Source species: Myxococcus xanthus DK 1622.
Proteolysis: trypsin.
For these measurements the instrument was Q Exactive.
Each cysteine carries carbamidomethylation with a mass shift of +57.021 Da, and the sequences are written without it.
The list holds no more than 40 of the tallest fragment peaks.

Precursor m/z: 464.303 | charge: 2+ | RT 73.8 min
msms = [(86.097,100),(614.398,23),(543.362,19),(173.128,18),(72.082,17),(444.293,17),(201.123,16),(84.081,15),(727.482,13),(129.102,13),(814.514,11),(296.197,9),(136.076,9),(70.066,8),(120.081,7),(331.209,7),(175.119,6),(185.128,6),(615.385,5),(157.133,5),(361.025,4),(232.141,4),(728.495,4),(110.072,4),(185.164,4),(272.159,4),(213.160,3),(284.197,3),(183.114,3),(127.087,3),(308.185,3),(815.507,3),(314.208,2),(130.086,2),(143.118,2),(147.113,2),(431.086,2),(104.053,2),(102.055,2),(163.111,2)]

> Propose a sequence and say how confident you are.
1. LSLAVLVGR (secure, 99%)

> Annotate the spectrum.
72.082 [immonium V] | 86.097 [immonium L/I] | 157.133 [internal-LA-CO] | 173.128 [a(2)] | 175.119 [y(1)] | 183.114 [b(2)-H2O] | 185.128 [internal-LA] | 185.164 [internal-VL-CO] | 201.123 [b(2)] | 213.160 [internal-VL] | 232.141 [y(2)] | 272.159 [internal-SLA] | 284.197 [internal-LAV] | 296.197 [b(3)-H2O] | 314.208 [b(3)] | 331.209 [y(3)] | 444.293 [y(4)] | 543.362 [y(5)] | 614.398 [y(6)] | 727.482 [y(7)] | 814.514 [y(8)]

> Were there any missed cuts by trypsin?
No missed cleavages.

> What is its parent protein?
Metal transporter (MXAN_3447, Q1D6S9), residues 195 to 203.

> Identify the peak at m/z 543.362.
The signal at m/z 543.362 corresponds to y(5), namely the last 5 residues (VLVGR), charge 1+.

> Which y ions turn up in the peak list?
y1, y2, y3, y4, y5, y6, y7 and y8.